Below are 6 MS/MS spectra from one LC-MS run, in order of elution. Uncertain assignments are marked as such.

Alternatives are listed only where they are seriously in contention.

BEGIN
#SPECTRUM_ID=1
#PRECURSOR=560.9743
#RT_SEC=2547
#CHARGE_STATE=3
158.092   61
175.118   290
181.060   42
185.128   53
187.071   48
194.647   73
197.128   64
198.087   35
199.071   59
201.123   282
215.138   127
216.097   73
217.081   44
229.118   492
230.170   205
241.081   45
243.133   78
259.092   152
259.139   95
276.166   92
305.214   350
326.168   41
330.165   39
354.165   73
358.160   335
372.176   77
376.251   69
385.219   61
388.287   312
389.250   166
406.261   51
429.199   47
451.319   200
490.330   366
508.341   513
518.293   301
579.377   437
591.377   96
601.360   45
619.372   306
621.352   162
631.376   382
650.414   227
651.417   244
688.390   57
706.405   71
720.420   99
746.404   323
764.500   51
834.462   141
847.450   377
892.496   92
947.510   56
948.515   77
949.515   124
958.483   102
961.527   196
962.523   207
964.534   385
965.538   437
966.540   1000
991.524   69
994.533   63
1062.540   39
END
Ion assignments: [(175.118, "y1 +R"), (276.166, "y2 +T"), (389.250, "y3 +I"), (518.293, "y4 +E"), (631.376, "y5 +I"), (746.404, "y6 +D"), (847.450, "y7 +T"), (1062.540, "y9 +SQ"), (490.330, "b2 +K[+304.2071]G"), (619.372, "b3 +E"), (706.405, "b4 +S"), (834.462, "b5 +Q"), (158.092, "y1-NH3"), (259.139, "y2-NH3"), (958.483, "y8-NH3"), (601.360, "b3-H2O"), (688.390, "b4-H2O"), (591.377, "a3"), (330.165, "internal TDI"), (358.160, "internal DIE"), (305.214, "intact tag")]
Peptide candidates:
  K[+304.2071]GESQTDIEITR - 98%

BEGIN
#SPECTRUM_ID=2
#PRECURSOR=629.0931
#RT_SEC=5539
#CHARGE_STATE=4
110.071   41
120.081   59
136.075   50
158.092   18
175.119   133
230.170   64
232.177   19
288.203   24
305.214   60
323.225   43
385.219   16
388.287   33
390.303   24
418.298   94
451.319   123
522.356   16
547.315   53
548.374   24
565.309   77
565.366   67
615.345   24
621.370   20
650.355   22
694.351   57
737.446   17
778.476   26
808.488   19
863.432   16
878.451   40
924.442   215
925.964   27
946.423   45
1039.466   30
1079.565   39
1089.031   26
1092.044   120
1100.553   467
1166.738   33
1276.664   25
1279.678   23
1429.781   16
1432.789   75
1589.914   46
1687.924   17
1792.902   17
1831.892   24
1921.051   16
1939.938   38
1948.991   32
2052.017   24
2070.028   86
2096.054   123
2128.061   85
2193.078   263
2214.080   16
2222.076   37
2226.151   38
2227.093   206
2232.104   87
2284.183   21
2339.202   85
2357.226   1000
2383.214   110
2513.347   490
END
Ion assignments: [(175.119, "y1 +R"), (288.203, "y2 +L"), (565.309, "y4 +YN"), (694.351, "y5 +E"), (924.442, "y7 +TE"), (1039.466, "y8 +D"), (1792.902, "y12"), (1948.991, "y14 +VG"), (2096.054, "y15 +F"), (418.298, "b1 +[+304.2071]-I"), (565.366, "b2 +F"), (778.476, "b5 +VGG"), (1589.914, "b9"), (2226.151, "b14"), (158.092, "y1-NH3"), (385.219, "y3-NH3"), (390.303, "a1"), (2513.347, "p"), (120.081, "imm(F)"), (136.075, "imm(Y)"), (305.214, "intact tag")]
Peptide candidates:
  [+304.2071]-IFVGGIK[+304.2071]EDTEEYNLR + a sodium ion in place of a proton (+21.982 Da) (site open) - 90%

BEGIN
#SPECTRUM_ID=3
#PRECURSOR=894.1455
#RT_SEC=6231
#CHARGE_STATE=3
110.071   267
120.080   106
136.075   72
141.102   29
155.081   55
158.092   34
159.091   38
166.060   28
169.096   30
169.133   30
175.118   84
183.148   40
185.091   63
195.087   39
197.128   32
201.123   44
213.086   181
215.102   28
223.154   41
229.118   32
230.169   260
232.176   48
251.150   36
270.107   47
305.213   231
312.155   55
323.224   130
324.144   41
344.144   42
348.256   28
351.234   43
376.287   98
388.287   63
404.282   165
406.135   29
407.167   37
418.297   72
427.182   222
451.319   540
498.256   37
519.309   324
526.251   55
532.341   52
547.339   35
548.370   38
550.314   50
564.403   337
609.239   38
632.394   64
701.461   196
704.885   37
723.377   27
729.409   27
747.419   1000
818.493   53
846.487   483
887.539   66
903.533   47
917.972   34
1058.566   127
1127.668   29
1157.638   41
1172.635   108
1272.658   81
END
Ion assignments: [(451.319, "y1 +K[+304.2071]"), (564.403, "y2 +L"), (701.461, "y3 +H"), (351.234, "y3^2+"), (887.539, "y4 +W"), (1172.635, "y7 +GP[+15.9949]D"), (704.885, "y9^2+ +VH"), (917.972, "y13^2+"), (404.282, "b1 +[+304.2071]-V"), (519.309, "b2 +D"), (632.394, "b3 +I"), (747.419, "b4 +D"), (846.487, "b5 +V"), (1058.566, "b7 +PD"), (1157.638, "b8 +V"), (1272.658, "b9 +D"), (729.409, "b4-H2O"), (376.287, "a1"), (818.493, "a5"), (169.133, "internal VP-CO"), (185.091, "internal PD-CO"), (195.087, "internal HG"), (197.128, "internal VP"), (201.123, "internal DI-CO"), (213.086, "internal PD"), (215.102, "internal DV"), (223.154, "internal HL-CO"), (229.118, "internal DI"), (251.150, "internal HL"), (312.155, "internal DVP"), (324.144, "internal WH"), (344.144, "internal DID"), (427.182, "internal DVPD"), (526.251, "internal PDVDV"), (110.071, "imm(H)"), (159.091, "imm(W)"), (305.213, "intact tag")]
Peptide candidates:
  [+304.2071]-VDIDVPDVDVHGP[+15.9949]DWHLK[+304.2071] - 30%
  [+304.2071]-VDIDVPDVDVHGPDW[+15.9949]HLK[+304.2071] - 30%
  [+304.2071]-VDIDVPDVDVH[+15.9949]GPDWHLK[+304.2071] - 5%
Too few site-determining ions to place the modification firmly.

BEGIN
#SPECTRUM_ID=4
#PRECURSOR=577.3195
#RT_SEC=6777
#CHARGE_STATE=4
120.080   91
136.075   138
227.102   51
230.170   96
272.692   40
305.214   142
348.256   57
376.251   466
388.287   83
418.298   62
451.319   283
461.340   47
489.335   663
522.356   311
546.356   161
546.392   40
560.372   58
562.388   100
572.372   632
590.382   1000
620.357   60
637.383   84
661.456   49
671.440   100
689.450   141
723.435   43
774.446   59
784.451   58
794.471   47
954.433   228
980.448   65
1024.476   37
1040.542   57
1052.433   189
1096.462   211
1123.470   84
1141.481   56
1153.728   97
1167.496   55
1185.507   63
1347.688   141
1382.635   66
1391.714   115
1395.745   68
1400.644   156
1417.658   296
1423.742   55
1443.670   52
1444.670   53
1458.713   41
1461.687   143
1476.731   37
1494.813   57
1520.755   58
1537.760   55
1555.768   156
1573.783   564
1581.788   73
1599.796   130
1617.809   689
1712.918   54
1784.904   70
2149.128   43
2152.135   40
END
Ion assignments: [(451.319, "y1 +K[+304.2071]"), (522.356, "y2 +A"), (637.383, "y3 +D"), (784.451, "y4 +F"), (1520.755, "y10"), (1617.809, "y11 +P"), (376.251, "b1 +[+304.2071]-A"), (489.335, "b2 +L"), (590.382, "b3 +T"), (689.450, "b4 +V"), (1423.742, "b10"), (1784.904, "b13 +VFD"), (620.357, "y3-NH3"), (1599.796, "y11-H2O"), (572.372, "b3-H2O"), (671.440, "b4-H2O"), (348.256, "a1"), (461.340, "a2"), (562.388, "a3"), (661.456, "a4"), (1395.745, "a10"), (120.080, "imm(F)"), (305.214, "intact tag")]
Peptide candidates:
  [+304.2071]-ALTVPELTQQVFDAK[+304.2071] and a calcium ion in place of two protons (+37.947 Da), position not fixed by the fragments - 90%

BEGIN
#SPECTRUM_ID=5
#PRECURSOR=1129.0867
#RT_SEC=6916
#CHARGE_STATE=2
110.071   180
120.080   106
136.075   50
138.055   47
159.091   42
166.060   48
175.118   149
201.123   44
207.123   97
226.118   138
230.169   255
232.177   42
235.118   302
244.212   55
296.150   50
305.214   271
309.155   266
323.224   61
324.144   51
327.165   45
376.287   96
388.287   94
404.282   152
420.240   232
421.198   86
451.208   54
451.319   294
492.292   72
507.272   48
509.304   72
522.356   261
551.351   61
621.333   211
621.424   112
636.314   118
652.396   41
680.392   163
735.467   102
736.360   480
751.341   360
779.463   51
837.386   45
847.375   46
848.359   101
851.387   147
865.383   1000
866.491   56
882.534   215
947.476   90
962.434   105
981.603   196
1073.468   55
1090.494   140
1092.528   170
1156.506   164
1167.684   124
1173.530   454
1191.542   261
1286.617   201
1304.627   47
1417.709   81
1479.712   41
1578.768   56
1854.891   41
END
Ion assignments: [(175.118, "y1 +R"), (492.292, "y4 +VAF"), (621.333, "y5 +E"), (736.360, "y6 +D"), (851.387, "y7 +N[+0.9840]"), (1092.528, "y9 +LQ"), (404.282, "b1 +[+304.2071]-V"), (551.351, "b2 +F"), (680.392, "b3 +E"), (779.463, "b4 +V"), (866.491, "b5 +S"), (376.287, "a1"), (652.396, "a3"), (120.080, "imm(F)"), (305.214, "intact tag")]
Peptide candidates:
  [+304.2071]-VFEVSLADLQN[+0.9840]DEVAFR - 99%

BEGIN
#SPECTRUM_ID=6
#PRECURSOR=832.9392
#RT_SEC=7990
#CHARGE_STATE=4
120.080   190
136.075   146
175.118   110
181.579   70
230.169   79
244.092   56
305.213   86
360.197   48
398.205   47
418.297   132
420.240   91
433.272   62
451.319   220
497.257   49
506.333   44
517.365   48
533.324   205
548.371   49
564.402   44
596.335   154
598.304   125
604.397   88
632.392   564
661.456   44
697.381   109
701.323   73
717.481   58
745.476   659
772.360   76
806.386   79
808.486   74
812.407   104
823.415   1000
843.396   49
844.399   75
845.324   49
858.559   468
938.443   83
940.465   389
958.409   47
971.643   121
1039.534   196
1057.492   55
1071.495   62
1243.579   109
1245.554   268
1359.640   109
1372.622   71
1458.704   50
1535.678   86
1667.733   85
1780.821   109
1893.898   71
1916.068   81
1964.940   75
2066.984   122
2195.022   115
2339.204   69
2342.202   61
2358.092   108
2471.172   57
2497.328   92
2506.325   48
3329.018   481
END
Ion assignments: [(175.118, "y1 +R"), (360.197, "y3 +AN"), (497.257, "y4 +H"), (598.304, "y5 +T"), (823.415, "y7 +PQ"), (938.443, "y8 +D"), (1667.733, "y15"), (1780.821, "y16 +L"), (1893.898, "y17 +L"), (1964.940, "y18 +A"), (2195.022, "y20 +ET"), (2358.092, "y21 +Y"), (2471.172, "y22 +L"), (420.240, "b1 +[+304.2071]-D"), (533.324, "b2 +L"), (632.392, "b3 +V"), (745.476, "b4 +I"), (858.559, "b5 +L"), (971.643, "b6 +L"), (2506.325, "b20"), (806.386, "y7-NH3"), (604.397, "a3"), (717.481, "a4"), (120.080, "imm(F)"), (136.075, "imm(Y)"), (305.213, "intact tag")]
Peptide candidates:
  [+304.2071]-DLVILLYETALLSSGFSLEDPQTHANR + a sodium ion in place of a proton (+21.982 Da) (site open) - 90%

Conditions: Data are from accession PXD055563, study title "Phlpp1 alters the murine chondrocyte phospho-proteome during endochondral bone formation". Source species: Mus musculus. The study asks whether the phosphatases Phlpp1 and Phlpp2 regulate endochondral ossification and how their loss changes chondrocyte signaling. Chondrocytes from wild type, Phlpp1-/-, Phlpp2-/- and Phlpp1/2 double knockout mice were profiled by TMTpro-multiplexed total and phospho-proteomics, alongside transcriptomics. Digestion protease: trypsin. The peptides were measured on Orbitrap Fusion Lumos.